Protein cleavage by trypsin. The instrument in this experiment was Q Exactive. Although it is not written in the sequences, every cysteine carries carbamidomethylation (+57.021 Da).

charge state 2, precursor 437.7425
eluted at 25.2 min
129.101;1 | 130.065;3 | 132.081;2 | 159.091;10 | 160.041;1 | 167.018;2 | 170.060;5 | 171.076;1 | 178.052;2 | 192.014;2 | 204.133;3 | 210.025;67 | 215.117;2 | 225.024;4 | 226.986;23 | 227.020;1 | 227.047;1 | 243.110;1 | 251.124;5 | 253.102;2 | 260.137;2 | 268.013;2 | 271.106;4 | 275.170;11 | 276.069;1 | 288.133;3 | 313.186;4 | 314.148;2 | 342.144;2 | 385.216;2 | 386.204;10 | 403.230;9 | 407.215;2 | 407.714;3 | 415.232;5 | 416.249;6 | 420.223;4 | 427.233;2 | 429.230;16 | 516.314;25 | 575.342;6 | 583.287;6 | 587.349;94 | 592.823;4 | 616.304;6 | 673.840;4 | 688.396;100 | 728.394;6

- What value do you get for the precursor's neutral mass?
  Neutral mass = 2 × (m/z − 1.00728) = 873.470 Da.

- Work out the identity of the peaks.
  204.133: y2+ +GK, 275.170: y3+ +A, 403.230: y4+ +Q, 516.314: y5+ +I, 587.349: y6+ +A, 688.396: y7+ +T, 288.133: b2+ +WT, 129.101: y1-H2O+, 385.216: y4-H2O+, 386.204: y4-NH3+, 583.287: b5-NH3+, 260.137: a2+, 429.230: prec-NH3++, 313.186: internal-AIQ, 159.091: imm W

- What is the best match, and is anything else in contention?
  WTAIQAGK (very high)

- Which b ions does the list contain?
  b2.

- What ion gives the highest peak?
  m/z: 688.396 | Ion: y7+ | Description: the last 7 residues (TAIQAGK), charge 1+